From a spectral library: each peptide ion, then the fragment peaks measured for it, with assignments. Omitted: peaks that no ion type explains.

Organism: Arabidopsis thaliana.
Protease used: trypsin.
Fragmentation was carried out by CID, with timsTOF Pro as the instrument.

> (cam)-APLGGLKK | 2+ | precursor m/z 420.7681
228.14 9 internal LGG
325.19 38 internal PLGG
339.21 6 b3
396.22 9 b4
445.32 8 y4
453.25 11 b5
502.34 100 y5
566.33 6 b6
566.37 33 internal PLGGLK
615.42 85 y6
712.48 44 y7
Assignment confidence: 0.90